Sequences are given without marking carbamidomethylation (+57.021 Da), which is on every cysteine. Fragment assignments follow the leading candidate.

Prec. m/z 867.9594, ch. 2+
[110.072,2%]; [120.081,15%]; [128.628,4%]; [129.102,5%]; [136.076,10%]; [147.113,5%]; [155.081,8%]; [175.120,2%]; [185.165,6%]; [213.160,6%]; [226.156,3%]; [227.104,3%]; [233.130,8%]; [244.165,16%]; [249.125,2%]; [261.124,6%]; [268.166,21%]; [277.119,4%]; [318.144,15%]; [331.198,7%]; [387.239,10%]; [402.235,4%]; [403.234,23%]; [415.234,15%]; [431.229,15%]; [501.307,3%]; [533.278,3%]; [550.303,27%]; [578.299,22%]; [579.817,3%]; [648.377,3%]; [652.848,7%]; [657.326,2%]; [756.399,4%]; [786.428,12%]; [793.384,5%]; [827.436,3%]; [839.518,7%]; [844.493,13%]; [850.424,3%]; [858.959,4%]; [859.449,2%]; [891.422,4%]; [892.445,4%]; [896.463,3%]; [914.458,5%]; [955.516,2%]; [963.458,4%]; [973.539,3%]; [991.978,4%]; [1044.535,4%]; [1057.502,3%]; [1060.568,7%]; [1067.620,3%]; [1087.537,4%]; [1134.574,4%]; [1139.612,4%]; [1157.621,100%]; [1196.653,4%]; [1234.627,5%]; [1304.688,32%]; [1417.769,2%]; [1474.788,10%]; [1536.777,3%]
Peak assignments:
- 147.113: y1 +K
- 244.165: y2 +P
- 331.198: y3 +S
- 402.235: y4 +A
- 501.307: y5 +V
- 648.377: y6 +F
- 844.493: y8 +PV
- 973.539: y9 +E
- 1060.568: y10 +S
- 1157.621: y11 +P
- 1304.688: y12 +F
- 652.848: y12 2+
- 1417.769: y13 +L
- 1474.788: y14 +G
- 786.428: y15 2+ +P
- 261.124: b2 +YP
- 318.144: b3 +G
- 431.229: b4 +L
- 578.299: b5 +F
- 891.422: b8 +PSE
- 1087.537: b10 +PV
- 1234.627: b11 +F
- 129.102: y1-H2O
- 226.156: y2-H2O
- 955.516: y9-H2O
- 1139.612: y11-H2O
- 233.130: a2
- 403.234: a4
- 550.303: a5
- 858.959: parent-H2O 2+
- 859.449: parent-NH3 2+
- 155.081: int PG
- 227.104: int EP
- 268.166: int PGL
- 415.234: int PGLF
- 657.326: int PSEPVF
- 120.081: F immonium
- 136.076: Y immonium
Proposed peptide: YPGLFPSEPVFVASPK
Probability: 99%
PTMs: none | Chemical formula: C85H123N17O22 | Calculated mass: 1733.9029 Da | Matched intensity: 81% | Bond coverage: 14 of 15 | Measured neutral mass: 1733.904 Da | Order not fixed by the main ion series: P9-V10

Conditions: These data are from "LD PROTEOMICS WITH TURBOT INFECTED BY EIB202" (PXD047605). The sample was prepared from Scophthalmus maximus. Protease for the digest: trypsin. How were the spectra acquired? On Q Exactive HF, using HCD.